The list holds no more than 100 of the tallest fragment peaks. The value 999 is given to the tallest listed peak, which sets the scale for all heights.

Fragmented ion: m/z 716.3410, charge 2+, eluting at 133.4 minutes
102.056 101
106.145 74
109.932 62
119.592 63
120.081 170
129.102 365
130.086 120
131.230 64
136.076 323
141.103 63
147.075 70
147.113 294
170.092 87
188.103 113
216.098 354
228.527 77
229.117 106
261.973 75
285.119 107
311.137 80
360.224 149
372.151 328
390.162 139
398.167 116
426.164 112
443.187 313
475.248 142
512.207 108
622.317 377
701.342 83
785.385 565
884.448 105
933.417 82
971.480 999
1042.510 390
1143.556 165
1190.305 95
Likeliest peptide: SSNTASVYFDNVK (99%)
Formula: C62H94N16O23
Calculated monoisotopic mass: 1430.6678 Da
Bonds covered: 9 of 12
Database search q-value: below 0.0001
From protein: Very long-chain specific acyl-CoA dehydrogenase, mitochondrial (TRIADDRAFT_20833, B3RN56)
Position in protein: 283-295
Order not fixed by the main ion series: S1-N3, N11-V12
Fragment annotation: 147.11: y1, 360.22: y3, 475.25: y4, 622.32: y5, 785.39: y6, 884.45: y7, 971.48: y8, 1042.51: y9, 1143.56: y10, 390.16: b4, 129.10: y1-H2O, 130.09: y1-NH3, 372.15: b4-H2O, 443.19: b5-H2O, 147.08: a2, 188.10: NT-CO internal, 216.10: NT internal, 311.14: YF internal, 426.16: YFD internal, 120.08: imm(F), 136.08: imm(Y)

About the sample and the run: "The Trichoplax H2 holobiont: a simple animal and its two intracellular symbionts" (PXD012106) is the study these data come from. Material from Trichoplax sp. H2 was analysed. Metaproteomics of whole Trichoplax H2 animals hosting two intracellular bacterial symbionts. Pooled samples of 10 or 30 individuals were analysed to characterise symbiont physiology. No experimental contrast between conditions is designed. The proteins had been digested by trypsin. The peptide ions were fragmented by HCD; the mass spectrometer was Q Exactive.